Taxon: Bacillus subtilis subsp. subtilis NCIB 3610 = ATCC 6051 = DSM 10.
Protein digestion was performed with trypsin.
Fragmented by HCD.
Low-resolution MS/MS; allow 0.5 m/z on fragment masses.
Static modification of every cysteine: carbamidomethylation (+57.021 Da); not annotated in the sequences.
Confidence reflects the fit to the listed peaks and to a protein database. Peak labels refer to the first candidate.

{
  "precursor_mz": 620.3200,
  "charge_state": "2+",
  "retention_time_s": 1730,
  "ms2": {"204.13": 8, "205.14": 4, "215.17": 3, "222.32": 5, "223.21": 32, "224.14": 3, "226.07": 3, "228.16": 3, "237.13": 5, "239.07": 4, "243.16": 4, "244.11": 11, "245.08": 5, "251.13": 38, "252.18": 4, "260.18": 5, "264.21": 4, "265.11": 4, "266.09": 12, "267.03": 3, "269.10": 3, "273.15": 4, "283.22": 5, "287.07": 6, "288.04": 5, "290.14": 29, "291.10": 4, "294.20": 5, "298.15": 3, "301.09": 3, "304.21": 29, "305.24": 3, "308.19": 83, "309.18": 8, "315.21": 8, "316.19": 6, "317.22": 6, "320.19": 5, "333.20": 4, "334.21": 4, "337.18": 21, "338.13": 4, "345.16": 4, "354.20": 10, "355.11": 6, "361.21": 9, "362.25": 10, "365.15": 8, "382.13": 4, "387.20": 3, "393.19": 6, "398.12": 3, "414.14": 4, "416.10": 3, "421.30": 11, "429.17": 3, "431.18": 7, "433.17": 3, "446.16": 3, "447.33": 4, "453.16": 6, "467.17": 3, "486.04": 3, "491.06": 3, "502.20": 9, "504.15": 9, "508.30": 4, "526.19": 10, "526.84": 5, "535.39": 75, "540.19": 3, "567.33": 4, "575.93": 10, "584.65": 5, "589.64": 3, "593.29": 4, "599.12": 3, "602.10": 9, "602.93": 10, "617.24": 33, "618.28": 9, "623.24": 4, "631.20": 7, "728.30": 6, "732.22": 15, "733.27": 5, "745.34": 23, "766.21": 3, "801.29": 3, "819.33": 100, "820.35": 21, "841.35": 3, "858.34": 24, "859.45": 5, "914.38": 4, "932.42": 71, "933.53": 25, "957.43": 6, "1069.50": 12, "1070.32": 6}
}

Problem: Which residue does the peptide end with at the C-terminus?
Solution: It is arginine (R).

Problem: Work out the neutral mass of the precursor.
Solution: The m/z less the proton mass (1.00728), all multiplied by 2, is 1238.625 Da.

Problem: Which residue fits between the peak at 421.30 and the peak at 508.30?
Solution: Subtraction gives 87.00, which matches the residue mass of serine (S) (87.03).

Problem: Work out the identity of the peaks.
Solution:
287.07 y2-NH3+
290.14 b3-H2O+
304.21 y2+
308.19 b3+
393.19 a4+
416.10 y3-NH3+
421.30 b4+
433.17 y3+
504.15 y4+
508.30 b5+
535.39 y9++
575.93 y10-H2O++
617.24 y5+
618.28 y5+ M+1
623.24 b6+
732.22 y6+
733.27 y6+ M+1
819.33 y7+
820.35 y7+ M+1
914.38 y8-H2O+
932.42 y8+
933.53 y8+ M+1
1069.50 y9+
1070.32 y9+ M+1

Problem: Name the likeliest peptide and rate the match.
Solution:
- AVHLSDLAEER (0.99)

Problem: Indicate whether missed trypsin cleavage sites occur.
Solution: None.

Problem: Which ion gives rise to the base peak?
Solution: The signal at m/z 819.33 is annotated y7+: the last 7 residues (SDLAEER), charge 1+.